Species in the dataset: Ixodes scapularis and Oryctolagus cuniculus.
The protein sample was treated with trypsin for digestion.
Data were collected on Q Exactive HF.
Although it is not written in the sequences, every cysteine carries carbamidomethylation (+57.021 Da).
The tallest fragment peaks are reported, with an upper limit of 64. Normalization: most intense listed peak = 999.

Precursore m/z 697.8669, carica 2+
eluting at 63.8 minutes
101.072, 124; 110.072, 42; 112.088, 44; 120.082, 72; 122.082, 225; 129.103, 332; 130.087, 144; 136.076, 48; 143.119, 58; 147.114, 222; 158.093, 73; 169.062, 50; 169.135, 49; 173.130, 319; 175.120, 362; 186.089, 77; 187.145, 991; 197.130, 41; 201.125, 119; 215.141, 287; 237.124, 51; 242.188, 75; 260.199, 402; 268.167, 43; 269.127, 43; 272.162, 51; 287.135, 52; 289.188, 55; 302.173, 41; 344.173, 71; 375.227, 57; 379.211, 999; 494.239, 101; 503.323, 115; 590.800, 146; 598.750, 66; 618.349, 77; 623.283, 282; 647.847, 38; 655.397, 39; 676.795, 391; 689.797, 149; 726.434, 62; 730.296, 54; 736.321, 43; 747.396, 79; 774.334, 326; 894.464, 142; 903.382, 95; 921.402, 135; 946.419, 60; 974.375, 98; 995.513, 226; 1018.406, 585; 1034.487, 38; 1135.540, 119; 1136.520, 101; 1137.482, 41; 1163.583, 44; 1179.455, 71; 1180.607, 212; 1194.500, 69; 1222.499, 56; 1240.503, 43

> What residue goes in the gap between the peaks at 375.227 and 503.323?
Observed 128.096, residue mass 128.095, matched to lysine (K).

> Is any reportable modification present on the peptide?
The answer is no.

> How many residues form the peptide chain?
Number of residues: 12.

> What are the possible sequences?
TLGQTFEDKDLK
Posterior probability: 99%
Competing matches: -

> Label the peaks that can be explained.
101.072 -> Imm-Q, 120.082 -> Imm-F, 129.103 -> y1-H2O, 130.087 -> y1-NH3, 147.114 -> y1, 187.145 -> a2, 197.130 -> b2-H2O, 215.141 -> b2, 242.188 -> y2-H2O, 260.199 -> y2, 269.127 -> int. GQT-H2O, 272.162 -> b3, 287.135 -> int. GQT, 375.227 -> y3, 503.323 -> y4, 590.800 -> y10(2+), 618.349 -> y5, 747.396 -> y6, 894.464 -> y7, 995.513 -> y8, 1135.540 -> b10

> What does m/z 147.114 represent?
That peak, m/z 147.114, is y1: the last residue (K), charge 1+.

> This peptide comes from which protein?
Putative troponin c (A0A4D5RZS5, Ixodes scapularis), residues 142 to 153 (not unique: other genes encoding it, 2).

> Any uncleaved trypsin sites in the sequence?
Yes; the enzyme missed 1, after K9.

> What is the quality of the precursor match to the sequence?
We calculate m/z 697.8617, so the error is +7.4 ppm.